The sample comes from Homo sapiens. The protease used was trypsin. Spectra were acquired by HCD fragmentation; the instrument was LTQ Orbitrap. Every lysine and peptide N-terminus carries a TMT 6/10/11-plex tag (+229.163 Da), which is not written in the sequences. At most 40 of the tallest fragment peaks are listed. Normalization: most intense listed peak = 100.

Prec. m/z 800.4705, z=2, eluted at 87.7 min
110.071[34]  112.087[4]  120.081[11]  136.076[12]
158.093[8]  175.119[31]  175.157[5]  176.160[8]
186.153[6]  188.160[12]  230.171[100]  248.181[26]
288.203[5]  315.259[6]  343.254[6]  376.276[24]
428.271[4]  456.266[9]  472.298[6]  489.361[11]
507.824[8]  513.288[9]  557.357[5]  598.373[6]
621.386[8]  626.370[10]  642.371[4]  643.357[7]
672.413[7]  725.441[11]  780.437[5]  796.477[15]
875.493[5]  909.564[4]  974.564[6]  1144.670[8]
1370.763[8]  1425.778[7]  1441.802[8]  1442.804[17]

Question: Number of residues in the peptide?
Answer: Residue count: 13.

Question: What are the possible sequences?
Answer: PEGIVAISTNTLR
Confidence in the match: firm, 99%

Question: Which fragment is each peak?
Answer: 112.087 R-NH3 immonium | 158.093 y1-NH3 | 175.119 y1 | 230.171 intact tag | 288.203 y2 | 428.271 a2 | 456.266 b2 | 513.288 b3 | 598.373 a4 | 626.370 b4 | 725.441 b5 | 796.477 b6 | 875.493 y8 | 909.564 b7 | 974.564 y9 | 1144.670 y11

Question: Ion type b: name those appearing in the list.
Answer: b2, b3, b4, b5, b6 and b7.

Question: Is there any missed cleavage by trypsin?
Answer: The peptide contains none.